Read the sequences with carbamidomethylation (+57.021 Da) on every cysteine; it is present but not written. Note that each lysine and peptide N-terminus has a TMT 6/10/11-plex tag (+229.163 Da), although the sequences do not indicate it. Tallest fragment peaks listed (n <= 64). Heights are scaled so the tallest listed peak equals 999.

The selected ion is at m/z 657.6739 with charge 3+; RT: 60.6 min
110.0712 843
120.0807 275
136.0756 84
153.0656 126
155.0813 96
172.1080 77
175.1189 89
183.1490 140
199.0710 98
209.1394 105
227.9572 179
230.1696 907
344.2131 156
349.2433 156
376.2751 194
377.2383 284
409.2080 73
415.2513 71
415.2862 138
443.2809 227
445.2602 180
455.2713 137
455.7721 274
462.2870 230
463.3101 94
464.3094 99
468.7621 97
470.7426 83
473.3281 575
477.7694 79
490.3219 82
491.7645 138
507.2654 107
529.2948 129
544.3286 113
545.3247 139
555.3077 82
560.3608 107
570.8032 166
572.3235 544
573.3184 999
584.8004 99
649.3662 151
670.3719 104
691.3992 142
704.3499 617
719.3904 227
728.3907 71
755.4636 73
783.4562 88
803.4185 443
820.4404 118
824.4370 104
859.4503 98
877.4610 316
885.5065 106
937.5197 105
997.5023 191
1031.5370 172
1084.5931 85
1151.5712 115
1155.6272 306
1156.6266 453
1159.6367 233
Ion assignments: 110.0712 Imm-H | 120.0807 Imm-F | 155.0813 internal GP | 175.1189 y1 | 230.1696 whole tag | 344.2131 b2 | 415.2862 a3 | 443.2809 b3 | 470.7426 y8++ | 544.3286 a4 | 572.3235 b4 | 584.8004 b10++ | 691.3992 a5 | 704.3499 y6 | 719.3904 b5 | 803.4185 y7 | 820.4404 b6 | 859.4503 b7-H2O | 877.4610 b7 | 997.5023 y9 | 1031.5370 b9 | 1151.5712 y11
First choice: GGVEFTGPGHVMNLNGR (confidence 0.99)
Modified residues: only the fixed ones
Calculated mass: 1969.9995 Da
Mass error: +0.2 ppm
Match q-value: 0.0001
Measured neutral mass: 1970.000 Da

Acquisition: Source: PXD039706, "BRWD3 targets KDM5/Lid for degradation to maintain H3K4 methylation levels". Sample: Drosophila melanogaster. Experimental condition: material: embryos; time: 18-24 h after egg laying; extract: anti-HA immunoprecipitation; mixed conditions: BRWD3-HA IP and Oregon-R control IP, 3 replicates each. The peptides result from digestion with trypsin. The mass spectrometer used was Orbitrap Fusion, with HCD as the fragmentation method.